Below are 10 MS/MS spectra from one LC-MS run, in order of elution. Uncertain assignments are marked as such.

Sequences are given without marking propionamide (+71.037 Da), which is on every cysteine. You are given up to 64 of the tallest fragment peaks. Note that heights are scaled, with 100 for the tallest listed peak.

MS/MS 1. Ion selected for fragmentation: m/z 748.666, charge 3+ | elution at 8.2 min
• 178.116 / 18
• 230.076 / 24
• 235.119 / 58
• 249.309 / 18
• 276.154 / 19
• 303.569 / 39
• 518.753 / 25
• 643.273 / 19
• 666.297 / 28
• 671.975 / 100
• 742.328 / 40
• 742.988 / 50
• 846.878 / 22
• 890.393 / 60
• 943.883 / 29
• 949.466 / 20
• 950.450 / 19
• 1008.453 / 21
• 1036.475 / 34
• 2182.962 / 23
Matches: {"NDPHSGPGSATGESSQNSKEEK with an M+1 precursor": "high, 90%"}
Theoretical neutral mass: 2241.9734 Da
Explained peaks: 230.08 = b2, 276.15 = y2, 518.75 = y9²⁺, 671.98 = y20³⁺, 742.33 = parent-H2O³⁺, 846.88 = y17²⁺, 890.39 = y18²⁺, 949.47 = y8, 1036.48 = y9

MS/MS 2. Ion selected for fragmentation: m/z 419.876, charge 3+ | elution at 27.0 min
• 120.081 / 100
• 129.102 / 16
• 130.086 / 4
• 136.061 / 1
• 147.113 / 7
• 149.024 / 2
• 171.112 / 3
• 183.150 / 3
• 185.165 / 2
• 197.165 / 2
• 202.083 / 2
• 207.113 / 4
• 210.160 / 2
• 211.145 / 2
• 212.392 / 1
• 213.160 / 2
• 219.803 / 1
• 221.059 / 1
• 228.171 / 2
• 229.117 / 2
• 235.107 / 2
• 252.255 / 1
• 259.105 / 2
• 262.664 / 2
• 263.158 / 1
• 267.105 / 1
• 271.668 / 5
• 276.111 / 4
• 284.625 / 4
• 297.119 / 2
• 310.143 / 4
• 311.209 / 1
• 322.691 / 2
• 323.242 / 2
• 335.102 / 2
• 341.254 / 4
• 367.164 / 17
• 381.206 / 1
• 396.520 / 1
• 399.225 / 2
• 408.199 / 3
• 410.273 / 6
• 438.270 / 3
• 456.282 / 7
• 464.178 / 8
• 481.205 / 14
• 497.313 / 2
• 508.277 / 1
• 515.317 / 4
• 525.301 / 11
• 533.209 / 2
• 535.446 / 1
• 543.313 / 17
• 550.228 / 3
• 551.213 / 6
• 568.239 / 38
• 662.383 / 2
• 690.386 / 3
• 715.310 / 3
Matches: {"KVLDSFSNGM(+31.99)K": "high, 90%"}
Theoretical neutral mass: 1256.6071 Da
Explained peaks: 120.08 = imm F, 129.10 = y1-H2O, 130.09 = y1-NH3, 147.11 = y1, 185.17 = int VL-CO, 202.08 = int SN, 207.11 = int SF-CO, 210.16 = b2-H2O, 211.15 = b2-NH3, 213.16 = int VL, 221.06 = int GM(+31.99), 228.17 = b2, 229.12 = int LD, 235.11 = int SF, 259.11 = int SNG, 263.16 = b5-H2O²⁺, 276.11 = y5-NH3²⁺, 284.63 = y5²⁺, 310.14 = y2, 323.24 = b3-H2O, 335.10 = int NGM(+31.99), 341.25 = b3, 367.16 = y3, 438.27 = b4-H2O, 456.28 = b4, 464.18 = y4-NH3, 481.21 = y4, 515.32 = a5, 525.30 = b5-H2O, 543.31 = b5, 550.23 = y5-H2O, 551.21 = y5-NH3, 568.24 = y5, 662.38 = a6, 690.39 = b6, 715.31 = y6

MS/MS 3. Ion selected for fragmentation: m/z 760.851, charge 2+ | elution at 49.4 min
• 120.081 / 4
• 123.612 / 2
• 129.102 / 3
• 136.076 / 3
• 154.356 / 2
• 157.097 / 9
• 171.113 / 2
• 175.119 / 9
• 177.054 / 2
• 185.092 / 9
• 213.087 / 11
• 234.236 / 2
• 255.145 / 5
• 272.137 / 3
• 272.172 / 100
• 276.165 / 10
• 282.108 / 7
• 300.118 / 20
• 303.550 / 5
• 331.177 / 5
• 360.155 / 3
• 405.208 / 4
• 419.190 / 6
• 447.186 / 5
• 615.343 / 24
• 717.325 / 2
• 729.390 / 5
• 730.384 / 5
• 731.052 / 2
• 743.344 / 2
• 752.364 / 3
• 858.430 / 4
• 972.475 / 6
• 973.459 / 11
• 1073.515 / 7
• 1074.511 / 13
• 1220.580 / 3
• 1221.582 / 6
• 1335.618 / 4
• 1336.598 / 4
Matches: {"SPDFTN(+0.98)ENPLETR": "high, 95%"}
Theoretical neutral mass: 1519.6791 Da
Explained peaks: 120.08 = imm F, 157.10 = a2, 175.12 = y1, 185.09 = b2, 213.09 = int PD, 276.17 = y2, 282.11 = b3-H2O, 300.12 = b3, 360.16 = int PDF, 405.21 = y3, 419.19 = a4, 447.19 = b4, 615.34 = y5, 717.33 = y12²⁺, 729.39 = y6, 858.43 = y7, 973.46 = y8, 1074.51 = y9, 1221.58 = y10, 1336.60 = y11

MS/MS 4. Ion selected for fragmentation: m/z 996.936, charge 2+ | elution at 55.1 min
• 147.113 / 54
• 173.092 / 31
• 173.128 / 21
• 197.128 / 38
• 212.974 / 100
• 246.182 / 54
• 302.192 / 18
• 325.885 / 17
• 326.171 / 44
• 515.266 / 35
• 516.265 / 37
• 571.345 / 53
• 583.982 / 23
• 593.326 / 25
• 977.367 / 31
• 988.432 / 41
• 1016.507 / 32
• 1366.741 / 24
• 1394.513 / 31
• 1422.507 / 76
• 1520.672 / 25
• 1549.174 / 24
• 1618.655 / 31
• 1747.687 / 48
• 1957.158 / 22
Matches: {"TANDAGYFDNEMAPVEVK plus a sodium ion in place of a proton (+21.982 Da), site not determined": "low, 40%", "something else": "low, 60%"}
Explained peaks: 147.11 = y1, 173.09 = b2, 197.13 = int PV, 246.18 = y2, 326.17 = int PVE, 571.35 = y5, 977.37 = b9, 1016.51 = y9, 1520.67 = y13, 1618.66 = b15, 1747.69 = b16

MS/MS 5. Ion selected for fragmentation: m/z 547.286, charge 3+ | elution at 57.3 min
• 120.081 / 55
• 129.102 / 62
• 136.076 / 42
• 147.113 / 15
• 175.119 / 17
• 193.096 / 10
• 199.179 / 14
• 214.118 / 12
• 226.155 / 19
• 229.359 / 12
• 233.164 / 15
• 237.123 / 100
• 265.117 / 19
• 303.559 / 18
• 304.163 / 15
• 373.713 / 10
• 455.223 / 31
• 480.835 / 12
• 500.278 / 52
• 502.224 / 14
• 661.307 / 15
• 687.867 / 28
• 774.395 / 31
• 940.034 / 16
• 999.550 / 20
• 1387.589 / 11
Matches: {"TYFLDPKLVEEER with an M+1 precursor": "very high, 99%"}
Theoretical neutral mass: 1637.8301 Da
Explained peaks: 120.08 = imm F, 136.08 = imm Y, 175.12 = y1, 226.16 = int PK, 237.12 = a2, 265.12 = b2, 304.16 = y2, 500.28 = y8²⁺, 661.31 = y5, 687.87 = y11²⁺, 774.40 = y6, 999.55 = y8

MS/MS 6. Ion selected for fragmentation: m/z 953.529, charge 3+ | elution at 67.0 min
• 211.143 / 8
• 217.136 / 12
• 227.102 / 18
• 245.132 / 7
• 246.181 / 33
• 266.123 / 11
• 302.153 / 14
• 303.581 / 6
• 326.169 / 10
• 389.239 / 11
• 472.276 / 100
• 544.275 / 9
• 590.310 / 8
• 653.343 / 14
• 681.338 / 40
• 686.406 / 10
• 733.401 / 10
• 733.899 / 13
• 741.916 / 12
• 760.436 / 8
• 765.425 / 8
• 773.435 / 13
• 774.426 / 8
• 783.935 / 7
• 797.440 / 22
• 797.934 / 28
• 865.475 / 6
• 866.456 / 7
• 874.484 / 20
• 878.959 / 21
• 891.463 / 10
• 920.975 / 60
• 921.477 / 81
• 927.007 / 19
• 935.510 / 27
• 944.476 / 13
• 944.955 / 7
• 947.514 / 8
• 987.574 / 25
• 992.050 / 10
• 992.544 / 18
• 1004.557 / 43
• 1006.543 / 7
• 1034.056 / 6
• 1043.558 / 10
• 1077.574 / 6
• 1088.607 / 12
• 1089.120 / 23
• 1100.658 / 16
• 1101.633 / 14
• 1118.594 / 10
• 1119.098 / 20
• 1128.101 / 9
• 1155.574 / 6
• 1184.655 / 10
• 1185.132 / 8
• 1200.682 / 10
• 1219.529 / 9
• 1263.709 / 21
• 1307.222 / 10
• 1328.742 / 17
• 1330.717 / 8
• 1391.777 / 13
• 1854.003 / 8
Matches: {"MIGLEHPLIPVQHQYIITSTIPEVK with an M+2 precursor": "very high, 99%"}
Theoretical neutral mass: 2855.5619 Da
Explained peaks: 211.14 = int PL, 217.14 = a2, 227.10 = int PE, 245.13 = b2, 246.18 = y2, 266.12 = int QH, 302.15 = b3, 326.17 = int PEV, 472.28 = y4, 544.28 = b5, 653.34 = a6, 681.34 = b6, 686.41 = y6, 733.40 = b13²⁺, 733.90 = b13²⁺+i, 773.44 = y7, 797.44 = b14²⁺, 874.48 = y8, 878.96 = b15²⁺, 891.46 = b8, 927.01 = y16²⁺, 935.51 = b16²⁺, 987.57 = y9, 992.05 = b17²⁺, 992.54 = b17²⁺+i, 1004.56 = b9, 1034.06 = b18-NH3²⁺, 1077.57 = b19-NH3²⁺, 1088.61 = y19²⁺, 1100.66 = y10, 1101.63 = b10, 1128.10 = b20-NH3²⁺, 1184.66 = b21-NH3²⁺, 1200.68 = b11, 1263.71 = y11, 1328.74 = b12, 1391.78 = y12

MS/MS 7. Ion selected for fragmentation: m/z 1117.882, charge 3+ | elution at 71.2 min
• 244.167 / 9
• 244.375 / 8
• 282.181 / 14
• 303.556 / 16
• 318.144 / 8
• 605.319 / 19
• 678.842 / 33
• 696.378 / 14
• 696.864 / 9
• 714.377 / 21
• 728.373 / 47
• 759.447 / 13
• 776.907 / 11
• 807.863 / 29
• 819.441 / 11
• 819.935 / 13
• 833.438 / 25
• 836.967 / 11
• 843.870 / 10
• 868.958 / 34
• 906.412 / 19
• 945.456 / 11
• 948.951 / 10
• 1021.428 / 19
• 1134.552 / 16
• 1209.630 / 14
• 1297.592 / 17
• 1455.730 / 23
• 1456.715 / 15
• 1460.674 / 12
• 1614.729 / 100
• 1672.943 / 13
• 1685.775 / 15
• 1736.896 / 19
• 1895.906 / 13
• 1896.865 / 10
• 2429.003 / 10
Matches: {"VLIYNRPHTDM(+15.99)VPLAPGYYLDWDEELSK with an M+1 precursor": "high, 90%"}
Theoretical neutral mass: 3349.6329 Da
Explained peaks: 282.18 = int PLA, 318.14 = int PGY, 605.32 = y5, 678.84 = b11²⁺, 728.37 = b12²⁺, 759.45 = b6, 776.91 = b13²⁺, 807.86 = y13²⁺, 833.44 = b14²⁺, 868.96 = b15²⁺, 906.41 = y7, 1021.43 = y8, 1134.55 = y9, 1209.63 = b10, 1297.59 = y10, 1455.73 = b12, 1460.67 = y11, 1614.73 = y13, 1685.78 = y14, 1736.90 = b15, 1895.91 = y16

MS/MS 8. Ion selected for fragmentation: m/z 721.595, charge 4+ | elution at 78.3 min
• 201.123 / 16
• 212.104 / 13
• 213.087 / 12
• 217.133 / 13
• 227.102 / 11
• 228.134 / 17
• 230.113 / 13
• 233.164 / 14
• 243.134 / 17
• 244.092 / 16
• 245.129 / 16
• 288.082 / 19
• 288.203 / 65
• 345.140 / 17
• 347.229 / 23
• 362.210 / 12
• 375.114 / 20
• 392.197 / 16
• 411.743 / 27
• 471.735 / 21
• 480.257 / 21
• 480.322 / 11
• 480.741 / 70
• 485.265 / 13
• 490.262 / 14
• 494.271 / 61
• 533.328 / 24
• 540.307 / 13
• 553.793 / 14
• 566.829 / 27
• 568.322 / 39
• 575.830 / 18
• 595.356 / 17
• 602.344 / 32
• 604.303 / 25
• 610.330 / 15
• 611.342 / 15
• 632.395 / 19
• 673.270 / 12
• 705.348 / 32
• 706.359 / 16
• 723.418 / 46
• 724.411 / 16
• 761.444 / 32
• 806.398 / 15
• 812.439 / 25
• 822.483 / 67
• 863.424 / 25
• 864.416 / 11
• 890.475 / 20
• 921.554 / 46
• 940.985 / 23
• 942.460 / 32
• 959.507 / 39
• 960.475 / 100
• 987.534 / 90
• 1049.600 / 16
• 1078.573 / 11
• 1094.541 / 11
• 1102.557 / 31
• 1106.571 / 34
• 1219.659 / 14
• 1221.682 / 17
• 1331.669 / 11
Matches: {"GTRPGVPFFFLEASDGDEPGTTNSDLR with an M+1 precursor": "very high, 99%"}
Theoretical neutral mass: 2881.3519 Da
Explained peaks: 288.08 = int DGD, 288.20 = y2, 375.11 = int SDGD, 392.20 = int PFF, 471.74 = y9-H2O²⁺, 480.26 = b9²⁺, 480.74 = y9²⁺, 490.26 = y4, 553.79 = b10²⁺, 568.32 = b6, 604.30 = y5, 610.33 = b11²⁺, 705.35 = y6, 806.40 = y7, 812.44 = b8, 863.42 = y8, 942.46 = y26³⁺, 959.51 = b9, 960.48 = y9, 1106.57 = b10, 1219.66 = b11, 1331.67 = b12-NH3

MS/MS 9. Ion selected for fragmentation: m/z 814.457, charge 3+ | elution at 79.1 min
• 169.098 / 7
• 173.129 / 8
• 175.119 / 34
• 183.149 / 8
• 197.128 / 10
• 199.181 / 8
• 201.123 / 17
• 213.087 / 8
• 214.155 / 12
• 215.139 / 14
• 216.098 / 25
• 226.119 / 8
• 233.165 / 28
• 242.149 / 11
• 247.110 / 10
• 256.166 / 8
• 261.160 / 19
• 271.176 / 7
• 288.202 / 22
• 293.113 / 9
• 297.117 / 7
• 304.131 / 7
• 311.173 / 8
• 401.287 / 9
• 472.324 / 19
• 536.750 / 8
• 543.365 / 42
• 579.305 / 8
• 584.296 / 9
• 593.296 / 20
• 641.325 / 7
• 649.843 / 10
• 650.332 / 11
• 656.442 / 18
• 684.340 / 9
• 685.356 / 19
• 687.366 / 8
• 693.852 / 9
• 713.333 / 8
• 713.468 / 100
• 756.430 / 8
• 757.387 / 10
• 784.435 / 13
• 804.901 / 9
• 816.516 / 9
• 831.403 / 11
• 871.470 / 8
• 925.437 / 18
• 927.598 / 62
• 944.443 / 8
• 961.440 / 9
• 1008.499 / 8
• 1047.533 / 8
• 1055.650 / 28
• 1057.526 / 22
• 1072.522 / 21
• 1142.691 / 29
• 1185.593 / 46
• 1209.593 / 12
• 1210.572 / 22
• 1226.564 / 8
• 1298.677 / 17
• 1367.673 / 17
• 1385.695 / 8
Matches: {"IFSSLHVSGEQLSQLTGIAAILR with an M+1 precursor": "very high, 99%"}
Theoretical neutral mass: 2439.3486 Da
Explained peaks: 173.13 = int SL-CO, 175.12 = y1, 197.13 = int LT-H2O, 201.12 = int SL, 214.16 = int QL-CO, 215.14 = int LT, 216.10 = int SQ, 233.17 = a2, 242.15 = int QL, 256.17 = int IAA, 261.16 = b2, 271.18 = y2-NH3, 288.20 = y2, 401.29 = y3, 472.32 = y4, 543.37 = y5, 584.30 = b11-H2O²⁺, 593.30 = b11²⁺, 641.33 = b12-NH3²⁺, 649.84 = b12²⁺, 656.44 = y6, 713.47 = y7, 757.39 = b14²⁺, 784.44 = b7, 871.47 = b8, 927.60 = y9, 1055.65 = y10, 1057.53 = b10, 1142.69 = y11, 1185.59 = b11, 1298.68 = b12, 1385.70 = b13

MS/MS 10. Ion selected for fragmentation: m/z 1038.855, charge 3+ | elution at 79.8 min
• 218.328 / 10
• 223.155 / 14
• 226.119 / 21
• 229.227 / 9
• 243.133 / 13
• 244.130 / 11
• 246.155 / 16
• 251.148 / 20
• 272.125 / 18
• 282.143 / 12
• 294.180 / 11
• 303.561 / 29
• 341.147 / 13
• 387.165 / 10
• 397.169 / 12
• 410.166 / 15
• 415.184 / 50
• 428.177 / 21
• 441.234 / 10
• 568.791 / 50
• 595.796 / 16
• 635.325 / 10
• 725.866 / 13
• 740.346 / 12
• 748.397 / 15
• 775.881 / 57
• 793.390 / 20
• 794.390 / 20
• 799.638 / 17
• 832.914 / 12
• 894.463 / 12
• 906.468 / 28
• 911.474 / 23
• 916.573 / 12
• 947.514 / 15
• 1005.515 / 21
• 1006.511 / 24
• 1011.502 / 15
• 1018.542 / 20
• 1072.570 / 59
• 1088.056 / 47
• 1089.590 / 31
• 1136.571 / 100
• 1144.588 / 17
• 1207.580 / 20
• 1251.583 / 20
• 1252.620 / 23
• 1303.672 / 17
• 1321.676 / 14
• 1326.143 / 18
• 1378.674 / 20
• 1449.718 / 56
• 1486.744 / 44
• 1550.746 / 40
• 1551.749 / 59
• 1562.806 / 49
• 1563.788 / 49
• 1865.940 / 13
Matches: {"LAQDDLHIVDSLELPTTDPQYLM(+15.99)ELAR with an M+2 precursor": "high, 90%"}
Theoretical neutral mass: 3111.5434 Da
Explained peaks: 246.16 = y2, 341.15 = int DPQ, 415.18 = int PTTD, 441.23 = int ELPT, 568.79 = y9²⁺, 595.80 = b11-NH3²⁺, 635.33 = y5, 748.40 = y6, 775.88 = y13²⁺, 793.39 = b7, 794.39 = b7+i, 906.47 = b8, 911.47 = y7, 1072.57 = y9-CH4SO, 1136.57 = y9, 1207.58 = b11, 1251.58 = y10, 1303.67 = b12-NH3, 1449.72 = b13, 1486.74 = y13-CH4SO, 1550.75 = y13, 1551.75 = y13+i, 1562.81 = b14

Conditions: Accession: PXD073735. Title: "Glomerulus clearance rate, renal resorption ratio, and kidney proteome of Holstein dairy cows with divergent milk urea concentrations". The analysed material came from Bos taurus. The sample: strain: German Holstein; material: kidney cortex and medulla; medium: total mixed ration, 15% crude protein. Peptides were produced with trypsin as the protease. Instrument: Q Exactive HF.